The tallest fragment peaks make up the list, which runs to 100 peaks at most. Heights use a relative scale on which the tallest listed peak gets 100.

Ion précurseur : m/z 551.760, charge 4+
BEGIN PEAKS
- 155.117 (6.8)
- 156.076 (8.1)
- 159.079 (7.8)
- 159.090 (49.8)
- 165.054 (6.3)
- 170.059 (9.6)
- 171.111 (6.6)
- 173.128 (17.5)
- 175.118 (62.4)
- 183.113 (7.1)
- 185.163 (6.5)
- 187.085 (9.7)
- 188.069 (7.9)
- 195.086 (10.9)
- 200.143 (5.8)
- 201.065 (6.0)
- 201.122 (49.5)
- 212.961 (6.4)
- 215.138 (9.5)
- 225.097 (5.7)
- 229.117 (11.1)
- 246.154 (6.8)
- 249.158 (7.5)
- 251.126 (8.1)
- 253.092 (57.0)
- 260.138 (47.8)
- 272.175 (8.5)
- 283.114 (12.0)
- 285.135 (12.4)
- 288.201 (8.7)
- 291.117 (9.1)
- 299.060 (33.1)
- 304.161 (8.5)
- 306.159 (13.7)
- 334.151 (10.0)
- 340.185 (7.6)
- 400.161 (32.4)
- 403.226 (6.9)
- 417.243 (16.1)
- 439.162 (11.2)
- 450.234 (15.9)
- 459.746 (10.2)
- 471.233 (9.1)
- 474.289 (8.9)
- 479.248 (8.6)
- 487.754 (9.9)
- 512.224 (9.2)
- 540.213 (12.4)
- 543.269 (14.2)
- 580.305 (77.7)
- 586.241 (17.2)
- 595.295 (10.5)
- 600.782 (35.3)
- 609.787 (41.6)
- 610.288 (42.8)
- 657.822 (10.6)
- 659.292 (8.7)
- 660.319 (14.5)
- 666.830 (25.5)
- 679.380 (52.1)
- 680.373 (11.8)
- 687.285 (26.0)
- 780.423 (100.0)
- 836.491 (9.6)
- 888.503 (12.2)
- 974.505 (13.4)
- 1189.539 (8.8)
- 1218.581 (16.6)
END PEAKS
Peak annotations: y1 +R = 175.12; y2 +E = 304.16; y3 +L = 417.24; y4 +Y = 580.31; y5 +V = 679.38; y6 +T = 780.42; y8 +GH = 974.51; y8++ = 487.75; y10 +N(+0.98)E = 1218.58; y10++ = 609.79; b4 = 540.21; b5 +F = 687.29; y7-H2O++ = 450.23; y8-NH3++ = 479.25; y9-H2O++ = 543.27; y10-H2O++ = 600.78; y11-NH3++ = 657.82; a2 = 260.14; a4 = 512.22; a5 = 659.29; internal-TV-CO = 173.13; internal-TV-H2O = 183.11; internal-GH = 195.09; internal-TV = 201.12; internal-DH-CO = 225.10; internal-LN(+0.98) = 229.12; internal-DH = 253.09; internal-HF = 285.14; internal-FW-CO = 306.16; internal-FW = 334.15; internal-DHF = 400.16; internal-WDHF = 586.24; imm(W) = 159.09; y10++ 13C = 610.29
Assignment: TWDHFWLN(+0.98)EGHTVYLER (confidence 0.99)
PTMs: deamidation on N8
Theoretical neutral mass: 2203.0123 Da
Protein match: Leukotriene A-4 hydrolase (LTA4H, P09960)
Neutral mass: 2203.011 Da
Order not shown by the fragments: T1-H4, W6-L7, N8-E9, G10-H11

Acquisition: The biological material was derived from Homo sapiens. Sample details: material: monocyte culture supernatant (secretome); method: SDS-PAGE in-gel digest, nanoLC-MS/MS Q Exactive HCD, label-free. Digestion enzyme: trypsin. The fragments were produced by HCD.